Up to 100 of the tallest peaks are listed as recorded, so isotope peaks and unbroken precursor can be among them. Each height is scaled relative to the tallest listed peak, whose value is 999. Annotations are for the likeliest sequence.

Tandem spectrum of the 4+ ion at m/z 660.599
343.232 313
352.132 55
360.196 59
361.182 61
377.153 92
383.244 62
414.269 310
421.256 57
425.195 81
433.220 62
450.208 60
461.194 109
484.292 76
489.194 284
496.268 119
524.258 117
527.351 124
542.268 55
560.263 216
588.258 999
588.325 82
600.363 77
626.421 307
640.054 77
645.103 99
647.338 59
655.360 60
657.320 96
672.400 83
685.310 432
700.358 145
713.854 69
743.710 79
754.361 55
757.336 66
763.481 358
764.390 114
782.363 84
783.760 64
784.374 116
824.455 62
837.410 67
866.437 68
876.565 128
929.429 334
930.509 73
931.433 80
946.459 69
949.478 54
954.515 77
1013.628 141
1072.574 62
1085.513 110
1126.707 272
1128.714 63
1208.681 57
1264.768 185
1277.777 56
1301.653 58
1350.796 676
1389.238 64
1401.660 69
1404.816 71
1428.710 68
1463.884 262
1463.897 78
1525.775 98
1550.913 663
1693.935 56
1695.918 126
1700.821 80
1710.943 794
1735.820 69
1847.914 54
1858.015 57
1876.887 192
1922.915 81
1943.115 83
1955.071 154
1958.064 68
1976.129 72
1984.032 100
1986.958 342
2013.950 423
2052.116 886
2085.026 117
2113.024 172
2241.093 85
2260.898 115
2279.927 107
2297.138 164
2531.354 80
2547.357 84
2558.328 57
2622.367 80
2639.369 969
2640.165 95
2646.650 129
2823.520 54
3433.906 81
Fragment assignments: 343.232 [y3] | 352.132 [b3] | 414.269 [y4] | 421.256 [int HVIA] | 425.195 [b4-CH4SO] | 461.194 [a4] | 489.194 [b4] | 524.258 [b5-CH4SO] | 527.351 [y5] | 560.263 [a5] | 588.258 [b5] | 626.421 [y6] | 657.320 [a6] | 685.310 [b6] | 757.336 [b13^2+] | 763.481 [y7] | 782.363 [b7] | 876.565 [y8] | 929.429 [b8] | 1013.628 [y9] | 1126.707 [y10] | 1350.796 [y12] | 1463.884 [y13] | 1550.913 [y14] | 1710.943 [y15] | 1858.015 [y16] | 1876.887 [b16] | 1955.071 [y17] | 2013.950 [b17] | 2052.116 [y18] | 2085.026 [a18] | 2113.024 [b18] | 2297.138 [b20] | 2639.369 [parent]
Proposed sequence: M(+15.99)GFHVPPFC(+57.02)SISHLHLHVIAPVK, probability 99%
Modifications: oxidation on M1 and carbamidomethylation on C9; Elemental formula: C123H187N33O28S2; Monoisotopic mass: 2638.3665 Da; Share of listed intensity explained: 65%; Protein's organism: Mus musculus; Order not fixed by the main ion series: M1-F3, S12-H13, P21-K23

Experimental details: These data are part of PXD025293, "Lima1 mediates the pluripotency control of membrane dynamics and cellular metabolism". Source species: Mus musculus. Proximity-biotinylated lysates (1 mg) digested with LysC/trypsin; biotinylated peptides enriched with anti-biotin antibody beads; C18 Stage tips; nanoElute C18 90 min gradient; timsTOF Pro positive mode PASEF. Sample details: treatment: proximity-dependent biotinylation of Lima1 interactors; extract: anti-biotin antibody enrichment of biotinylated peptides. The proteins had been digested by trypsin. Instrument used: timsTOF Pro. Note that fragments of known charge are reported as if singly charged.